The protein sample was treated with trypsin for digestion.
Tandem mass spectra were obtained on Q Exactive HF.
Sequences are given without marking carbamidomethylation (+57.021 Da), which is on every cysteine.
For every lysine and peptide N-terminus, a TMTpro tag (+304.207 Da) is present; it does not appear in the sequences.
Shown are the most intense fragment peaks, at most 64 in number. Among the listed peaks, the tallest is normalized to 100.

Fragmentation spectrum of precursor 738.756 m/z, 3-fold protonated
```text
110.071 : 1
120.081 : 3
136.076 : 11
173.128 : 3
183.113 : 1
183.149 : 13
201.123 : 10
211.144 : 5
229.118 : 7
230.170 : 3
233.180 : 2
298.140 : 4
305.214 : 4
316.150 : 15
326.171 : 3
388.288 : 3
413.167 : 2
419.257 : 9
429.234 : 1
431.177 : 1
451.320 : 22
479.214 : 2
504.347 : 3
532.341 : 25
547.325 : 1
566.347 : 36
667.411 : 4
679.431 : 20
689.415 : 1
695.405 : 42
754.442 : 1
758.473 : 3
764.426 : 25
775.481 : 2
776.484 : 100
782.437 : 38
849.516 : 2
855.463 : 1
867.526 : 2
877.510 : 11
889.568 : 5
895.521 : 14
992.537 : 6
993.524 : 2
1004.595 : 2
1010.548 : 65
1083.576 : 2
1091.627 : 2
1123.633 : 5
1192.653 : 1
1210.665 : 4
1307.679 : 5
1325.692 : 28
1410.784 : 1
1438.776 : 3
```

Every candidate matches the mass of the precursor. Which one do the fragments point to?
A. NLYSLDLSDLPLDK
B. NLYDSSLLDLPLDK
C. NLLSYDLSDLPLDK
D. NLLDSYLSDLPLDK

Answer A: NLYSLDLSDLPLDK.

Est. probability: 99%
What each peak is: [(451.320, "y1"), (566.347, "y2"), (679.431, "y3"), (776.484, "y4"), (889.568, "y5"), (1004.595, "y6"), (1091.627, "y7"), (419.257, "b1"), (532.341, "b2"), (695.405, "b3"), (782.437, "b4"), (895.521, "b5"), (1010.548, "b6"), (1123.633, "b7"), (1210.665, "b8"), (1325.692, "b9"), (1438.776, "b10"), (758.473, "y4-H2O"), (764.426, "b4-H2O"), (877.510, "b5-H2O"), (992.537, "b6-H2O"), (993.524, "b6-NH3"), (1192.653, "b8-H2O"), (1307.679, "b9-H2O"), (504.347, "a2"), (667.411, "a3"), (754.442, "a4"), (867.526, "a5"), (1410.784, "a10"), (173.128, "int. SL-CO"), (183.113, "int. SL-H2O"), (183.149, "int. LP-CO"), (201.123, "int. SL"), (211.144, "int. LP"), (229.118, "int. LD"), (298.140, "int. SLD-H2O"), (316.150, "int. SLD"), (326.171, "int. DLP"), (429.234, "int. SLDL"), (431.177, "int. DLSD"), (479.214, "int. YSLD"), (136.076, "imm(Y)"), (305.214, "tag ion")]